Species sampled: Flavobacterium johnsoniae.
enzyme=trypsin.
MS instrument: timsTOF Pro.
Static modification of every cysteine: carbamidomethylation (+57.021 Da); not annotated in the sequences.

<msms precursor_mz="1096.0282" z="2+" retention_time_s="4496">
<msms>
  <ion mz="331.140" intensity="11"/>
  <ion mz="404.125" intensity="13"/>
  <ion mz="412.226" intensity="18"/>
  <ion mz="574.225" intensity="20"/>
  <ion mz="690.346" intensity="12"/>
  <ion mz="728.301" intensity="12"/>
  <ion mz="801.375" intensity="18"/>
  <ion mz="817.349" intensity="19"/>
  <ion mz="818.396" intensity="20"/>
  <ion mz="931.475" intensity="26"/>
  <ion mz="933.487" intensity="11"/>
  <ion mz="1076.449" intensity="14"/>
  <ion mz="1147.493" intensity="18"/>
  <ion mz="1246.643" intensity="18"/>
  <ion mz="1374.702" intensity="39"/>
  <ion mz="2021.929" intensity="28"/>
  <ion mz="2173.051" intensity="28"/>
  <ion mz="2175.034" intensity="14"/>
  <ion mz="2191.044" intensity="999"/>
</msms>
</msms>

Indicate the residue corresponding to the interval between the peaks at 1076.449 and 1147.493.
Taking the difference yields 71.044, in agreement with alanine (A), residue mass 71.037.

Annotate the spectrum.
| m/z | ion |
|---|---|
| 412.226 | y4 |
| 690.346 | y6 +FM |
| 818.396 | y7 +Q |
| 931.475 | y8 +L |
| 1246.643 | y11 +MAL |
| 1374.702 | y12 +Q |
| 331.140 | b3 +VAC |
| 574.225 | b5 +QD |
| 817.349 | b8 +ATA |
| 1076.449 | b10 +QM |
| 1147.493 | b11 +A |
| 801.375 | y7-NH3 |
| 728.301 | b7-H2O |
| 2191.044 | p |

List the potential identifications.
1. VACQDATAQMALLQFMHAGK [99%]

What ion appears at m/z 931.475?
The peak at m/z 931.475 is y8: the last 8 residues (LQFMHAGK), charge 1+.

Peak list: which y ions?
y4, y6, y7, y8, y11 and y12.

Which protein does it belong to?
Aconitate hydratase A (SAMN05444388_11334, A0A1M5U8C6), residues 64 to 83; number of other genes with the same peptide: 1.